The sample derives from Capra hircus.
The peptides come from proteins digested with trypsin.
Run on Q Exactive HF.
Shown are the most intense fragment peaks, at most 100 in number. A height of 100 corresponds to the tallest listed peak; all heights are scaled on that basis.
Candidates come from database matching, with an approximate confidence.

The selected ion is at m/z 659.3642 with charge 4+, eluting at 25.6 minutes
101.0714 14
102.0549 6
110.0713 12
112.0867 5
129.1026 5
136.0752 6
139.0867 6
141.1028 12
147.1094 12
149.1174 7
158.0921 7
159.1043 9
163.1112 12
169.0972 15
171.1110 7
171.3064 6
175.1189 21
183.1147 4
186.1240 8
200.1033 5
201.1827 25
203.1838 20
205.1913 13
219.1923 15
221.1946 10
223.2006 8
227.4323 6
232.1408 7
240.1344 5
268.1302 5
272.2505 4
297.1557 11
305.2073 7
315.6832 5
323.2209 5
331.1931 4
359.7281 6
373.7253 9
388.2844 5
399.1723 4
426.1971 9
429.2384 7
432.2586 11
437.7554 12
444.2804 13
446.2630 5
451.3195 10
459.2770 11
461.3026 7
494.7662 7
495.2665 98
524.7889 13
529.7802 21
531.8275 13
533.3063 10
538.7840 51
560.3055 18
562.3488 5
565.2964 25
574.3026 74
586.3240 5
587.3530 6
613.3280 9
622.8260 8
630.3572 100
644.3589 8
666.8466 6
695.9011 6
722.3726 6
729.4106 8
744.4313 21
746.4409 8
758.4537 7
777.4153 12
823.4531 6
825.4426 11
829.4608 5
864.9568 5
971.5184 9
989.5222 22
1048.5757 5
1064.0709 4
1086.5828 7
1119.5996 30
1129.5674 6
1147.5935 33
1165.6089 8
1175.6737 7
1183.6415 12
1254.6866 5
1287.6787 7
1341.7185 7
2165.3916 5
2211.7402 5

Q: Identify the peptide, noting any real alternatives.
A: [+304.2054]-RVGEQDSAPAQEK[+304.2054]PTSLGR
Confidence: 99%

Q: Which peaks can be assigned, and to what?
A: 175.1189 is y1 +R; 232.1408 is y2 +G; 432.2586 is y4 +SL; 533.3063 is y5 +T; 630.3572 is y6 +P; 315.6832 is y6²⁺; 531.8275 is y7²⁺ +K[+304.2054]; 695.9011 is y10²⁺ +AQE; 744.4313 is y11²⁺ +P; 823.4531 is y13²⁺ +SA; 746.4409 is b4; 373.7253 is b4²⁺; 437.7554 is b5²⁺ +Q; 989.5222 is b6 +D; 495.2665 is b6²⁺; 538.7840 is b7²⁺ +S; 1147.5935 is b8 +A; 574.3026 is b8²⁺; 622.8260 is b9²⁺ +P; 722.3726 is b11²⁺ +AQ; 158.0921 is y1-NH3; 613.3280 is y6-NH3; 587.3530 is y8-H2O²⁺; 729.4106 is b4-NH3; 429.2384 is b5-NH3²⁺; 971.5184 is b6-H2O; 529.7802 is b7-H2O²⁺; 565.2964 is b8-H2O²⁺; 1119.5996 is a8; 141.1028 is int AP-CO; 169.0972 is int AP; 171.1110 is int LG; 200.1033 is int AQ; 240.1344 is int APA; 297.1557 is int PAQ; 426.1971 is int PAQE; 562.3488 is int EK[+304.2054]; 101.0714 is Imm-Q; 102.0549 is Imm-E; 112.0867 is Imm-R-NH3

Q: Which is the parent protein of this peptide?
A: Sorbin and SH3 domain containing 1 (SORBS1, A0A452EHG9), residues 333 to 351 (not unique: other genes encoding it, 9).